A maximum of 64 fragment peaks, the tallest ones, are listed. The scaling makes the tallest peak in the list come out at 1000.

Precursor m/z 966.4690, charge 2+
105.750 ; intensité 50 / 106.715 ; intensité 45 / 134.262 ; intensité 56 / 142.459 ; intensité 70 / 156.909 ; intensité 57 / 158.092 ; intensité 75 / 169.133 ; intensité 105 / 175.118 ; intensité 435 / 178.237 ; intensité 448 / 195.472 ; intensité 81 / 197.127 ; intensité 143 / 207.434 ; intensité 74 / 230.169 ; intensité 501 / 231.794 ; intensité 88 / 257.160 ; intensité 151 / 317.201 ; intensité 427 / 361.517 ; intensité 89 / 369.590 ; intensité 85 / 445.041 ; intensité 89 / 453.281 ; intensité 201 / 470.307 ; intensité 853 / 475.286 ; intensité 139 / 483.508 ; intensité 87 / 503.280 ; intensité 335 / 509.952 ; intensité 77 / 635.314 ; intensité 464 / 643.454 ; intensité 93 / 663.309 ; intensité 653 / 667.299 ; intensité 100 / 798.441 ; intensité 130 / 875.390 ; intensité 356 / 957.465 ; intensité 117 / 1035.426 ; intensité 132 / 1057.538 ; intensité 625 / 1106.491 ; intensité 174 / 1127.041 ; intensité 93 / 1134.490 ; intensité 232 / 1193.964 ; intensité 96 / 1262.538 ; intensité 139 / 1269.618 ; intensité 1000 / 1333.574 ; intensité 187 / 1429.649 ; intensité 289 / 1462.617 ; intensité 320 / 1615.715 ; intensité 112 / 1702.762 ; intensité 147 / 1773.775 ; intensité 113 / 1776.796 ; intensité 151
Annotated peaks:
158.09  y1-NH3
169.13  internal-PV-CO
175.12  y1
197.13  internal-PV
230.17  whole tag
257.16  y2-NH3
317.20  b1
453.28  y4-NH3
470.31  y4
475.29  a2
503.28  b2
635.31  y11^2
663.31  b3
798.44  y7
875.39  b5
957.47  precursor-H2O^2
1035.43  b6
1057.54  y9
1106.49  a7
1134.49  b7
1262.54  b8
1269.62  y11
1333.57  b9
1429.65  y12
1462.62  b10
1615.72  y13
Rank 1: [TMT6plex]-SWC[Carbamidomethyl]PDC[Carbamidomethyl]VQAEPVVR (almost certain, 99%)
Mods: a TMT 6/10/11-plex tag on the N-terminus, carbamidomethylation on C3 and carbamidomethylation on C6
Formula: C80[13C]4H131N22[15N]O25S2
Error: +0.1 ppm
Intensity explained: 79%
Cleavages seen: 10 of 13
Taxon: Felis catus
Precursor neutral mass: 1930.923 Da
Residues whose order the peaks leave open: P4-D5, P11-V13

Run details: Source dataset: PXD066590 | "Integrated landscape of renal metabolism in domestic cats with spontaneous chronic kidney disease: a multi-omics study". Organism of origin: Felis catus. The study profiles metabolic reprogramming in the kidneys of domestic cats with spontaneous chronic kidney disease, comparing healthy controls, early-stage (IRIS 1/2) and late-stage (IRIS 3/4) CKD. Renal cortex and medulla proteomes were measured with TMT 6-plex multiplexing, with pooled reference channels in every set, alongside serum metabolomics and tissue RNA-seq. Experimental condition: material: kidney cortex. The proteins were cleaved with trypsin. The experiment used Orbitrap Fusion Lumos as its mass spectrometer.